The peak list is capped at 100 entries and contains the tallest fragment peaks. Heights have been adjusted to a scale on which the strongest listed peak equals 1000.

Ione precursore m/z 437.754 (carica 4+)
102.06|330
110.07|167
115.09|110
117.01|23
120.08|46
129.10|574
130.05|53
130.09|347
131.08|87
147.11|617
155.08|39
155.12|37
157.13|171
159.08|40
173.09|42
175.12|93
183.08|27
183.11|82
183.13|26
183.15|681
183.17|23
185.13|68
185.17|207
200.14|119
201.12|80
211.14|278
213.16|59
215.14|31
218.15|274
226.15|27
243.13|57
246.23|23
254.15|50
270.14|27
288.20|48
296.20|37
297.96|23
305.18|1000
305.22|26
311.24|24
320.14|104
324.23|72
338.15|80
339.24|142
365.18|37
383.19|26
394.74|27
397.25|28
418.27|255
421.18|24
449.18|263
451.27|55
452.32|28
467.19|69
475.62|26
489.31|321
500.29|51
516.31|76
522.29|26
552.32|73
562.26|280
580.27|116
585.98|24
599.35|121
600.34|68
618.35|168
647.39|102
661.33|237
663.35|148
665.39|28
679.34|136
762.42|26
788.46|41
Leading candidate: EAHELVKPILEAISAK, 0.99
Modified residues: none
Chemical formula: C79H134N20O24
Theoretical neutral mass: 1746.9880 Da
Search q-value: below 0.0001
Protein match: 6-phosphogluconate dehydrogenase, NADP(+)-dependent, decarboxylating (gndA, P80859)
Position in protein: 147-162
Protein's organism: Bacillus subtilis
Marked peaks: a1 102.06, imm(H) 110.07, y1-H2O 129.10, y1-NH3 130.09, SA-CO internal 131.08, y1 147.11, AI-CO internal 157.13, SA internal 159.08, a2 173.09, b2-H2O 183.08, PI-CO internal 183.15, AI internal 185.13, LV-CO internal 185.17, y2-H2O 200.14, y2-NH3 201.12, PI internal 211.14, LV internal 213.16, EL-CO internal 215.14, y2 218.15, KP internal 226.15, EL internal 243.13, y3 305.18, b3-H2O 320.14, PIL internal 324.23, b3 338.15, KPI internal 339.24, y4 418.27, b4-H2O 449.18, KPIL internal 452.32, b4 467.19, y5 489.31, b9-H2O^2+ 500.29, b5-H2O 562.26, b5 580.27, y6-H2O 600.34, y6 618.35, b6-H2O 661.33, b6 679.34

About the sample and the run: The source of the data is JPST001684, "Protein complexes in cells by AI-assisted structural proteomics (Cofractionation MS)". The sample is from Bacillus subtilis subsp. subtilis str. 168. Recorded for this sample: strain: 168. Proteolytic enzyme: trypsin. Spectra were acquired on Q Exactive.